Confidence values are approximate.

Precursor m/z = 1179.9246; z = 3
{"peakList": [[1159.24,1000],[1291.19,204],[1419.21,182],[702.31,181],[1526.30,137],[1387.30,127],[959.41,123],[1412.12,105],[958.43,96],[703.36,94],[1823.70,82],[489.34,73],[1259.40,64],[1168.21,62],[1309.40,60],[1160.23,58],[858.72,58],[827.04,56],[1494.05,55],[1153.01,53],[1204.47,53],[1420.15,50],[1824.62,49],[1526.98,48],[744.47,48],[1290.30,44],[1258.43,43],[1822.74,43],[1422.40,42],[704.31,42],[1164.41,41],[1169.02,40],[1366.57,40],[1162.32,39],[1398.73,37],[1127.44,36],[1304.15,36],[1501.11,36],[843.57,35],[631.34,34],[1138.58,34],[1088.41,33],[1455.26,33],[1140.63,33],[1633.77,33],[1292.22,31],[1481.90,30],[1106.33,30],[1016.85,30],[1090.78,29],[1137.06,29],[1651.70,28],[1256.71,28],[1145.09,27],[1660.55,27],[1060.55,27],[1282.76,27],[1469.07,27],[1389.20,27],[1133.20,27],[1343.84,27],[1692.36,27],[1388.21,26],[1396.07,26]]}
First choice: [TMT6plex]-SGDAAIVDM[Oxidation]VPGK[TMT6plex]PMC[Nethylmaleimide]VESFSDYPPLGR
Match probability: 90%
Modified residues: a TMT 6/10/11-plex tag on the N-terminus, oxidation on M9, a TMT 6/10/11-plex tag on K13 and N-ethylmaleimide on C16
Precursor mass error: +3.5 ppm
Intensity explained: 17%
Protein match: Elongation factor 1-alpha 1 (Eef1a1, P10126)
Position in protein: 396-423
Organism: Mus musculus
Order not shown by the fragments: S1-D3, M9-V10, P11-G12, P14-C16, V17-E18, S19-D22, Y23-R28
Peak assignments: 489.34 is b3+ | 631.34 is b5+ | 702.31 is y6+ | 703.36 is y6+ 13C | 744.47 is b6+ | 843.57 is b7+ | 958.43 is b8+ | 1090.78 is y16++ | 1138.58 is y10+ | 1204.47 is b10+ | 1366.57 is y12+ | 1822.74 is y15+

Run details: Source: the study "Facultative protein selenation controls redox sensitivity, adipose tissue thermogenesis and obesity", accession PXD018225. Sampled organism(s): Mus musculus. Digestion enzyme: trypsin. Mass spectrometer LTQ Orbitrap Velos, fragmentation CID. Fragment m/z values are accurate only to about 0.5.